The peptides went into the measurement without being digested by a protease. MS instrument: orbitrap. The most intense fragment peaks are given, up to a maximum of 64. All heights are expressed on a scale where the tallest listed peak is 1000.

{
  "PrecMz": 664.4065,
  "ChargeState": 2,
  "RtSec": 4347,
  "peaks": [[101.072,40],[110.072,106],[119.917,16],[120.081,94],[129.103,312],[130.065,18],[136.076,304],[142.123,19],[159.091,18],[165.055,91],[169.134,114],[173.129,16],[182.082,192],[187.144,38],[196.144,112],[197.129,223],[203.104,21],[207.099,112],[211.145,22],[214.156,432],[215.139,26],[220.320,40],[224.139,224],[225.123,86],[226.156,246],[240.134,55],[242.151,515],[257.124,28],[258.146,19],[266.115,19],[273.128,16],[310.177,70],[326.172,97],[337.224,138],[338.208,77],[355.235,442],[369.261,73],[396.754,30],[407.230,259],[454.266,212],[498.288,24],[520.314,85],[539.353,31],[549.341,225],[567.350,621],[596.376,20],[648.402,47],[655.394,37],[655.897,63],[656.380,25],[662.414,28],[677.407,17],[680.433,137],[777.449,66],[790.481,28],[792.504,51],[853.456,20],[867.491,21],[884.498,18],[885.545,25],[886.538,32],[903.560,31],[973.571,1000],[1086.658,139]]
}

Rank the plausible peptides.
{"QLLPVEKLPKY": "confident"}

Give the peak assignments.
- y1, 182.08
- y2, 310.18
- y3, 407.23
- y4, 520.31
- y6, 777.45
- y8, 973.57
- y9, 1086.66
- b2, 242.15
- b3, 355.24
- b2-H2O, 224.14
- b2-NH3, 225.12
- b3-H2O, 337.22
- b3-NH3, 338.21
- b7-H2O, 790.48
- b8-H2O, 903.56
- a1, 101.07
- a2, 214.16
- precursor-H2O++, 655.39
- precursor-NH3++, 655.90
- PV-CO internal, 169.13
- PV internal, 197.13
- LP internal, 211.15
- PK internal, 226.16
- EK-H2O internal, 240.13
- EK internal, 258.15
- PVE internal, 326.17
- PVEK internal, 454.27
- PVEKL internal, 567.35
- imm(Y), 136.08

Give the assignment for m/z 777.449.
Identity of m/z 777.449: y6 - the last 6 residues (EKLPKY), charge 1+.

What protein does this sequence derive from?
U5 small nuclear ribonucleoprotein 200 kDa helicase (SNRNP200, O75643), residues 460 to 470.

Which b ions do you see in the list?
b2 and b3.